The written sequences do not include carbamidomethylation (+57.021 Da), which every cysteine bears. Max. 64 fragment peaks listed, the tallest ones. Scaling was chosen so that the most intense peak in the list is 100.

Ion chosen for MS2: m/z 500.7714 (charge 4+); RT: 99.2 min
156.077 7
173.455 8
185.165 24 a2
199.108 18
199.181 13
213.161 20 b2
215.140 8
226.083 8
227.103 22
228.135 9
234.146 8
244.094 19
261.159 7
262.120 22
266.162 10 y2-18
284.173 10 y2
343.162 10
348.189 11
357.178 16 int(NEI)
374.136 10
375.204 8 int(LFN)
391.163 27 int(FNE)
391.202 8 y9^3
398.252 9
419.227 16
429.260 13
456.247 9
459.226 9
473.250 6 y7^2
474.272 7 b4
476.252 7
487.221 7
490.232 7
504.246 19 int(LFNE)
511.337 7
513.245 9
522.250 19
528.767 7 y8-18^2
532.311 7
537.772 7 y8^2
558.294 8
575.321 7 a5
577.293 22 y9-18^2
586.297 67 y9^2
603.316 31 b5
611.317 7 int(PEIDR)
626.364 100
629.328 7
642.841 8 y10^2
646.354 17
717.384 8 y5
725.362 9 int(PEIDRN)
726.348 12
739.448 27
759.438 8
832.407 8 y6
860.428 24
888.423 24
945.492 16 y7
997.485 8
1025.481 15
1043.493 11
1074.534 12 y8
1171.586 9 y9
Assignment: VLFNEILPEIDRNYHK
Confidence in the match: confident
Lower-ranked matches: n/a
PTMs: none
Error: +1.9 ppm
Explained intensity: 40%
Bond coverage: 10 of 15
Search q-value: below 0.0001
Taxon: Fusobacterium nucleatum
Stretches of unproven order: V1-L2, F3-N4, R12-Y14, H15-K16

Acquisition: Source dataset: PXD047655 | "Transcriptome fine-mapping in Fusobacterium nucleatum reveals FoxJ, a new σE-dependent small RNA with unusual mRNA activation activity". Organism(s): Fusobacterium nucleatum subsp. nucleatum ATCC 23726. Conditions of this sample: strain: ATCC 23726; material: cells; genome: NZ_CP028109.1. The protease here was trypsin. Spectra were recorded on Orbitrap Fusion using HCD fragmentation.